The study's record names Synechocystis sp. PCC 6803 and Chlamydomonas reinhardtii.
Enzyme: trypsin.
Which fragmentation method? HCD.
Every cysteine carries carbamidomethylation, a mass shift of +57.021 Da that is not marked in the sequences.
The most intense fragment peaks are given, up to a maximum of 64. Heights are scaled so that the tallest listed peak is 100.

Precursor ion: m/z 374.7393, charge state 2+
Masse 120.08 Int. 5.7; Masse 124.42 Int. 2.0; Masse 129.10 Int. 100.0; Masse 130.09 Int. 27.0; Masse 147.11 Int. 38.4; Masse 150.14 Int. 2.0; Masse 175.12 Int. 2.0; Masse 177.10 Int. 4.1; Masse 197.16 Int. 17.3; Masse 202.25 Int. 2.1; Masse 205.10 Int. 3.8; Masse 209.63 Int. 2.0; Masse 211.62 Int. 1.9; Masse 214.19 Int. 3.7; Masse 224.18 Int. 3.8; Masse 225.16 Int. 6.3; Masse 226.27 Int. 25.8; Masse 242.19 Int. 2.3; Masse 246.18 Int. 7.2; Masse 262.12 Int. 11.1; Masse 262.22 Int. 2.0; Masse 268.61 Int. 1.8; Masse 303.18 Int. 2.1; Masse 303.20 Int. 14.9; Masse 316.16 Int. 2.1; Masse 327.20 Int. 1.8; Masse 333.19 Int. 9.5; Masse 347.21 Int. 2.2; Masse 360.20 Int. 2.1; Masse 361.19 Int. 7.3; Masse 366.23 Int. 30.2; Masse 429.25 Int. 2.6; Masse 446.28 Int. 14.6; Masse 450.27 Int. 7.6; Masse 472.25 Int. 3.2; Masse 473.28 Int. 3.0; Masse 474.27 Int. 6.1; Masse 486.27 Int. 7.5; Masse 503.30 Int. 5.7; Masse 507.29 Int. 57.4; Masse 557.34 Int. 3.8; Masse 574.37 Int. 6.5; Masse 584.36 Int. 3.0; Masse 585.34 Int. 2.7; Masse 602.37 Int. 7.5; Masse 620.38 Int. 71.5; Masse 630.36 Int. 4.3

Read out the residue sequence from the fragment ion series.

The precursor sits at m/z 374.7393 with charge 2+, so the neutral mass is 747.464 Da.

y series | from C-terminus | start H2O + H+ (19.018):
y1 147.11: +128.09 = K
y2 246.18: +99.07 = V
y3 303.20: +57.02 = G
y4 450.27: +147.07 = F
y5 507.29: +57.02 = G
y6 620.38: +113.09 = L/I
From: last y ion; to: whole peptide (MH+); difference: 128.09 = K

b ladder from the N-terminus, baseline proton = 1.007:
b2 242.19: +241.18 = maybe K + L/I; order not shown
b4 446.28: +204.09 = maybe F + G; order not shown
b5 503.30: +57.02 = G
b6 602.37: +99.07 = V
Going from the last b ion to the whole peptide (MH+ minus water): 128.09 = K

With a calculated mass of 747.464 Da, KLGFGVK is the matched peptide. These steps cannot tell L from I.

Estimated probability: 99%
What each peak is: imm F = 120.08, y1-H2O = 129.10, y1-NH3 = 130.09, y1 = 147.11, int. GF-CO = 177.10, int. GF = 205.10, a2 = 214.19, b2-H2O = 224.18, b2-NH3 = 225.16, b2 = 242.19, y2 = 246.18, int. GFG = 262.12, y3 = 303.20, int. GFGV = 361.19, p-NH3²⁺ = 366.23, b4-NH3 = 429.25, b4 = 446.28, y4 = 450.27, b5-NH3 = 486.27, b5 = 503.30, y5 = 507.29, a6 = 574.37, b6-H2O = 584.36, b6-NH3 = 585.34, b6 = 602.37, y6 = 620.38